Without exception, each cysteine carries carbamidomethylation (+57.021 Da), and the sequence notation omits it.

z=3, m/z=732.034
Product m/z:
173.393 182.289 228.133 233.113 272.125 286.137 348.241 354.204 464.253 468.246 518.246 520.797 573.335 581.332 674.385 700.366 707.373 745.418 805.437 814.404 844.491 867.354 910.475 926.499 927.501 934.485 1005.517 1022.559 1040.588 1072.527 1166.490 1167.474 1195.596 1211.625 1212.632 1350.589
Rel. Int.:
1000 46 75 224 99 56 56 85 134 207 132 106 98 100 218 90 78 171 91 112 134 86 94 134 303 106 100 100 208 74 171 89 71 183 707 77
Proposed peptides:
- SGETEDTFIADLAVATGAGQIK, 90%
PTMs: none
Calculated mass: 2193.0801 Da
Matched intensity: 17%
Bond coverage: 6 of 21
Source protein: Enolase (eno, A0A0D8FVC8)
Protein's organism: Ferrimicrobium acidiphilum
Observed mass: 2193.080 Da
Peak labels: 573.335 y_6+, 674.385 y_7+, 745.418 y_8+, 844.491 y_9+, 910.475 y_18++, 1166.490 b_11+, 1350.589 b_13+

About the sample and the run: The sample was prepared from Ferrimicrobium acidiphilum DSM 19497. The sample was digested using trypsin. Instrument: Orbitrap Fusion; fragmentation: HCD.